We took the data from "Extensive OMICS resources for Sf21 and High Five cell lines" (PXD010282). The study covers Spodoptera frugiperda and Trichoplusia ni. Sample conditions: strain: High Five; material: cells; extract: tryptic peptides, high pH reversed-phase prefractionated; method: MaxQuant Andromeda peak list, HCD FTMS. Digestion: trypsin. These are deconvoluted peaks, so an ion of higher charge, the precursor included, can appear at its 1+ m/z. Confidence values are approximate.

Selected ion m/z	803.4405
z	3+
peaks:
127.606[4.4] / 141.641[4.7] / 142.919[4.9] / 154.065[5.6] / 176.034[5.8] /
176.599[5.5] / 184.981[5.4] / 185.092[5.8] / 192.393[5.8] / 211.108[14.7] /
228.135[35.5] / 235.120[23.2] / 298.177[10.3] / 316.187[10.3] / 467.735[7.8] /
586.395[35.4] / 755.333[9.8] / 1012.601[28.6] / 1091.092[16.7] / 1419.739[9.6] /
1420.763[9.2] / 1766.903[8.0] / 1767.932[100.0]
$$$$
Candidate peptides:
1) VQTTIVPHLDYEPESLPTIKK	fairly high, 90%
Modifications: none; Monoisotopic mass: 2407.2999 Da; Precursor mass error: -0.1 ppm; Source protein: Glyoxylate reductase/hydroxypyruvate reductase (LOC113497316, A0A7E5VWY3); Residues: 25-45; Precursor neutral mass: 2407.300 Da; Order not shown by the fragments: V1-Q2, T3-L9, D10-E12, P13-L16, P17-K21
Assigned peaks: 228.135 b2, 586.395 y5, 1012.601 y9, 235.120 internal PH, 1091.092 y19^2, 211.108 b2-NH3, 316.187 internal TTI, 298.177 internal SLP, 755.333 internal PHLDYE, 1419.739 y12